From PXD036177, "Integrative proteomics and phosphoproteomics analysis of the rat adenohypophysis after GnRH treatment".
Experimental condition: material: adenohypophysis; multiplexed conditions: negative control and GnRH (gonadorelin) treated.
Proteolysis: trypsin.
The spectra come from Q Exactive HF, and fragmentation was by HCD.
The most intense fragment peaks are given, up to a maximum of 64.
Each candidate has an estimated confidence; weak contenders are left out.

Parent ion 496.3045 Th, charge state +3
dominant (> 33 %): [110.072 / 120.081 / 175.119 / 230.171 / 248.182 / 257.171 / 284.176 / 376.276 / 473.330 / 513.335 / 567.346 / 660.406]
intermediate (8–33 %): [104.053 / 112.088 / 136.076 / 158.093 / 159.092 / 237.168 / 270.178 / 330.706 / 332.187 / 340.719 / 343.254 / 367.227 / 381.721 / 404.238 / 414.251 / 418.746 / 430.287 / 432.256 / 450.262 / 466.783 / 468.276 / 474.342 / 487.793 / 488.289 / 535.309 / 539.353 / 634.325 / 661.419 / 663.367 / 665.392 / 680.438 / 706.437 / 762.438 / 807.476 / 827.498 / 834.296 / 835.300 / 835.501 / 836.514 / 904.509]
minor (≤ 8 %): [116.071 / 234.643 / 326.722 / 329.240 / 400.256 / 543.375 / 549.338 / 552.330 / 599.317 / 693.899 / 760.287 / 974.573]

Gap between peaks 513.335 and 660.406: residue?
The observed gap, 147.071, agrees with the residue mass of phenylalanine (F), 147.068.

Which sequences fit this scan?
- [TMT6plex]-ISHLFFHK[TMT6plex] (very high)

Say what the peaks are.
- 376.28: y1
- 567.35: b3
- 230.17: whole tag
- 513.34: y2
- 120.08: F immonium
- 110.07: H immonium
- 257.17: y2++
- 284.18: b3++
- 660.41: y3
- 340.72: b4++
- 430.29: b2
- 343.25: b1
- 807.48: y4
- 330.71: y3++
- 827.50: b5
- 404.24: y4++
- 414.25: b5++
- 539.35: a3
- 974.57: b6
- 549.34: b3-H2O

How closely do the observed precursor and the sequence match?
m/z (calc) = 496.3027; error = +3.7 ppm.

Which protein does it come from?
Ubiquitin carboxyl-terminal hydrolase 7 (Usp7, Q4VSI4), residues 155 to 162.

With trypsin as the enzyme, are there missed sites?
Missed cleavages: none.